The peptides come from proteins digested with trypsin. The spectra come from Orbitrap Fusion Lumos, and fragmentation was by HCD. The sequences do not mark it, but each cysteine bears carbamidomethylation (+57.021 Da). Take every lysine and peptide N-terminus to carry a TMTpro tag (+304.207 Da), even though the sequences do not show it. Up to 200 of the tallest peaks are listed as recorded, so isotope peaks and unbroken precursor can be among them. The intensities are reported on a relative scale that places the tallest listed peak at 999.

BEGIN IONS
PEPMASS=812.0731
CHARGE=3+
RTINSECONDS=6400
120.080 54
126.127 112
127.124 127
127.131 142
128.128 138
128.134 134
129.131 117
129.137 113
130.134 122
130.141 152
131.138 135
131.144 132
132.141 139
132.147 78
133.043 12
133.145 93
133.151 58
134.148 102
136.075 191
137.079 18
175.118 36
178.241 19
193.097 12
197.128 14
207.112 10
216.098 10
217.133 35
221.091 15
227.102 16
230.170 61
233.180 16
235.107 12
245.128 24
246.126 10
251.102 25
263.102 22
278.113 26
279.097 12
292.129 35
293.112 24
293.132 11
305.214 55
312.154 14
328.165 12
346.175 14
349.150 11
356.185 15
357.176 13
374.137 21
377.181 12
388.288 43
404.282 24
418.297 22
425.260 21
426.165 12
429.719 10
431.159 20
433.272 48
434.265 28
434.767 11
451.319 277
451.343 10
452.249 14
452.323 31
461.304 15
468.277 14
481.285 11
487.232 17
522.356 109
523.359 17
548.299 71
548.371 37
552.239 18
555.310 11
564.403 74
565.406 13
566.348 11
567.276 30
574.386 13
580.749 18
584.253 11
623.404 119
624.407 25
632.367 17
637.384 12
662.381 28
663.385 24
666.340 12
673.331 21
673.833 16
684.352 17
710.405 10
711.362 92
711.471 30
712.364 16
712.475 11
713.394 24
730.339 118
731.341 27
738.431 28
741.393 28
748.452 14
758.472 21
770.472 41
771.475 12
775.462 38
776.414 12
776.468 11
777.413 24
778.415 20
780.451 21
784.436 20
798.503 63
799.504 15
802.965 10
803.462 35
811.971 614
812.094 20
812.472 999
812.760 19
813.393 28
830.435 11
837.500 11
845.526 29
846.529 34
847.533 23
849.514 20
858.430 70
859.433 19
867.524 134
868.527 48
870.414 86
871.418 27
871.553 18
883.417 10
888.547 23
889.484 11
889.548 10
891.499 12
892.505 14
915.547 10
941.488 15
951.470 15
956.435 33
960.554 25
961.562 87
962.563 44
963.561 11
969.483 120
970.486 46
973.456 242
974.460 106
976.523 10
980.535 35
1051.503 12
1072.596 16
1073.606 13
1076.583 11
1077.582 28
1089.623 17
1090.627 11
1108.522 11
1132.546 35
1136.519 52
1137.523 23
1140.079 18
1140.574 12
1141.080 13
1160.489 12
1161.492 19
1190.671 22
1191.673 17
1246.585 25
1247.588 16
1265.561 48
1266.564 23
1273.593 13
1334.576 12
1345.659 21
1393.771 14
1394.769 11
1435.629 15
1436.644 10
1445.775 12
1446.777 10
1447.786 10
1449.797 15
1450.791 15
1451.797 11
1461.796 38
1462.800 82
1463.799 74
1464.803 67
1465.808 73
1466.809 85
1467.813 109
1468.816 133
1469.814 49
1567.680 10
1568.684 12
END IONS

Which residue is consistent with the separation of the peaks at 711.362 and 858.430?
The gap is 147.068, which matches phenylalanine (F), residue mass 147.068.

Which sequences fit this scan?
1. QDYFDYESTNPFTAK	high, 99%

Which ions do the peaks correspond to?
120.080,immonium F
126.127,reporter ion
127.124,reporter ion
127.131,reporter ion
128.128,reporter ion
128.134,reporter ion
129.131,reporter ion
129.137,reporter ion
130.134,reporter ion
130.141,reporter ion
131.138,reporter ion
131.144,reporter ion
132.141,reporter ion
132.147,reporter ion
133.145,reporter ion
133.151,reporter ion
134.148,reporter ion
136.075,immonium Y
137.079,immonium Y isotope
305.214,intact tag
328.165,PFT-H2O internal
346.175,PFT internal
425.260,y5-H2O 2+
426.165,DYF internal
433.272,b1
434.265,y5 2+
434.767,y5 2+ isotope
451.319,y1
452.323,y1 isotope
522.356,y2
523.359,y2 isotope
548.299,b2
623.404,y3
624.407,y3 isotope
711.362,b3
712.364,b3 isotope
770.472,y4
771.475,y4 isotope
830.435,a4
849.514,y5-H2O
858.430,b4
859.433,b4 isotope
867.524,y5
868.527,y5 isotope
956.435,b5-NH3
973.456,b5
974.460,b5 isotope
1108.522,a6
1136.519,b6
1137.523,b6 isotope
1265.561,b7
1266.564,b7 isotope
1334.576,b8-H2O
1435.629,b9-H2O
1436.644,b9-H2O isotope
1567.680,b10
1568.684,b10 isotope

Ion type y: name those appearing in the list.
y1, y2, y3, y4 and y5.

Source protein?
Rab11 family-interacting protein 2 (RAB11FIP2, Q7L804), residues 397 to 411.

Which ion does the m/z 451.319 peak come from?
It is y1 at m/z 451.319: the last residue (K), charge 1+.